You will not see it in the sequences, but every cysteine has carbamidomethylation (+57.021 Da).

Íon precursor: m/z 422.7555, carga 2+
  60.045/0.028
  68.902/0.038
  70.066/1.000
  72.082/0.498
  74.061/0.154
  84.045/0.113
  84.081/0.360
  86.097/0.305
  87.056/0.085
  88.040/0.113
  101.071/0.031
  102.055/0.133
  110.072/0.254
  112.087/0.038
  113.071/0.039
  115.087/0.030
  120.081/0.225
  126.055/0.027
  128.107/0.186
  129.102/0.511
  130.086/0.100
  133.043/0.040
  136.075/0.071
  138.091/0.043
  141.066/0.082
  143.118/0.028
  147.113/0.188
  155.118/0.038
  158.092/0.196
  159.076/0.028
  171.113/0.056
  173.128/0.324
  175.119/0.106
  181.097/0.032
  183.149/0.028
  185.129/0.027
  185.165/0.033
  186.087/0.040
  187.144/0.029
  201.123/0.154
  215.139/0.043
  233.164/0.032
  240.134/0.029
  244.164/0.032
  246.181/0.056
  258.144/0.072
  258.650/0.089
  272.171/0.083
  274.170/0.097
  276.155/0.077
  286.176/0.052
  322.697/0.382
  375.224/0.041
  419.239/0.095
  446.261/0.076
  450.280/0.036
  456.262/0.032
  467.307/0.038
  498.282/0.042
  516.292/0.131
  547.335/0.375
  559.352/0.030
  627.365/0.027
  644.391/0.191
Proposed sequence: VTPPFRK
Probability: 0.85
Modified residues: none
Cleavages seen: 4 of 6
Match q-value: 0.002
Taxon: Homo sapiens
Measured neutral mass: 843.496 Da
Residues the ladder does not order: V1-T2, F5-R6
Fragment annotation:
immonium P	70.066
immonium V	72.082
immonium T	74.061
immonium K-17	84.081
immonium R-17	112.087
immonium F	120.081
y(1)-18	129.102
y(1)-17	130.086
y(1)	147.113
a(2)	173.128
b(2)	201.123
y(4)^2	274.170
y(5)^2	322.697
y(3)	450.280
int PPFR	498.282
y(4)	547.335
y(5)-17	627.365
y(5)	644.391

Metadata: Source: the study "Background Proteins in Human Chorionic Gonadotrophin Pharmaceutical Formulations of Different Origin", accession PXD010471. Derived from Homo sapiens. The proteins underwent trypsin digestion. For these measurements the instrument was Q Exactive and fragmentation was done by HCD.